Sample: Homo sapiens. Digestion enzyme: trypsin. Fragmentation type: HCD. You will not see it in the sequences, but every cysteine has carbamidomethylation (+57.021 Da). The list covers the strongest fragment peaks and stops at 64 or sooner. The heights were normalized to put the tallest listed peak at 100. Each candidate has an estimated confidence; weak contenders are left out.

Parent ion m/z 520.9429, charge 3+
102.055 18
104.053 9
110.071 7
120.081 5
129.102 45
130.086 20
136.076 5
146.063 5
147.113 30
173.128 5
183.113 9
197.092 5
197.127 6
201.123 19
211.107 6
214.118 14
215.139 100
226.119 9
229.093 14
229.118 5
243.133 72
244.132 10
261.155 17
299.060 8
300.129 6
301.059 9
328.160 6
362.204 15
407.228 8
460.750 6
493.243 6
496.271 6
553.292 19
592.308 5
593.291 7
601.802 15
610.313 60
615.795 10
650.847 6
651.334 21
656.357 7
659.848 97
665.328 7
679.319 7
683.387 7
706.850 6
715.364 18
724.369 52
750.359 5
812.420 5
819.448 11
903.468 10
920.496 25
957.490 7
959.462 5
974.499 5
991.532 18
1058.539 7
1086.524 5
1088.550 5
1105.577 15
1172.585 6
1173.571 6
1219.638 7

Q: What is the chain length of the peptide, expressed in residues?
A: Peptide length = 14 residues.

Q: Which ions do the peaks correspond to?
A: [(102.055, "Imm-E"), (104.053, "Imm-M"), (129.102, "y1-H2O"), (130.086, "y1-NH3"), (147.113, "y1"), (201.123, "internal EV-CO"), (211.107, "internal EV-H2O"), (214.118, "internal VN"), (215.139, "a2"), (229.093, "internal NN"), (229.118, "internal EV"), (243.133, "b2"), (261.155, "y2"), (300.129, "internal NNA"), (328.160, "internal VNN"), (362.204, "y3"), (460.750, "y8^2+"), (493.243, "y4"), (496.271, "y9^2+"), (553.292, "y10^2+"), (592.308, "y5"), (601.802, "y11-NH3^2+"), (610.313, "y11^2+"), (651.334, "y12-NH3^2+"), (659.848, "y12^2+"), (715.364, "y13-H2O^2+"), (724.369, "y13^2+"), (819.448, "y7"), (903.468, "y8-NH3"), (920.496, "y8"), (974.499, "y9-NH3"), (991.532, "y9"), (1088.550, "y10-NH3"), (1105.577, "y10")]

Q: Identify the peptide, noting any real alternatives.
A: IEVNNATARVMTNK
Confidence: secure
Other contenders: none in contention

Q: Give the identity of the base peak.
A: At m/z 215.139 the ion is a2, which denotes the first 2 residues (IE), charge 1+, minus CO.

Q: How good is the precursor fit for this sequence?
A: m/z (calc) = 520.9436; error = -1.3 ppm.

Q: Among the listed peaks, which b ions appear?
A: b2.

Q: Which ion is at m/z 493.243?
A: The m/z 493.243 peak is y4, meaning the last 4 residues (MTNK), charge 1+.